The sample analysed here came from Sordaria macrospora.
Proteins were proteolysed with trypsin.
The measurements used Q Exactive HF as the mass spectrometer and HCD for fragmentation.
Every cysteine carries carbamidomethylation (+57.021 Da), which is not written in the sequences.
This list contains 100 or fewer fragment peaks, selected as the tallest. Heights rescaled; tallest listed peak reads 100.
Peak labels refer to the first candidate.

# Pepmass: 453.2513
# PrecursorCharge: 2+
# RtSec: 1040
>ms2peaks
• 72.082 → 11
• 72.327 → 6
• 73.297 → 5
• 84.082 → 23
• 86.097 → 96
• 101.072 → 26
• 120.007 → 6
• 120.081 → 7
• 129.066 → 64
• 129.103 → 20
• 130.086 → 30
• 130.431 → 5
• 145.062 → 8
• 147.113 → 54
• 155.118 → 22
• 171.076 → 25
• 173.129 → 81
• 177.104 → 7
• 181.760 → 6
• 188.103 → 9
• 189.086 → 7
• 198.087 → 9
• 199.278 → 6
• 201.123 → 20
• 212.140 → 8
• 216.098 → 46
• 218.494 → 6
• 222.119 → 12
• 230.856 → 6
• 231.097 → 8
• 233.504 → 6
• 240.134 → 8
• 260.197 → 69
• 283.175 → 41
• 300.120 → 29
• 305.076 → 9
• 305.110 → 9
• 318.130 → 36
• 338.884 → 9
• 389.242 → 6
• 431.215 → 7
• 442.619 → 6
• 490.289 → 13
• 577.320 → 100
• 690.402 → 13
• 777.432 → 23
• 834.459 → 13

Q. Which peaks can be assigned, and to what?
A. 84.082 = immonium K-17 | 86.097 = immonium L/I | 101.072 = a2 | 129.066 = b2 | 129.103 = y1-18 | 130.086 = y1-17 | 145.062 = internal-GS | 147.113 = y1 | 171.076 = internal-ST-18 | 173.129 = internal-SL-28 | 188.103 = a3 | 189.086 = internal-ST | 198.087 = b3-18 | 201.123 = internal-SL | 216.098 = b3 | 231.097 = internal-TE | 260.197 = y2 | 300.120 = internal-STE-18 | 318.130 = internal-STE | 389.242 = y3 | 431.215 = internal-LSTE | 490.289 = y4 | 577.320 = y5 | 690.402 = y6 | 777.432 = y7 | 834.459 = y8

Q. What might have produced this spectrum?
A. AGSLSTEIK
Conf.: 0.99
Other possibilities: nothing close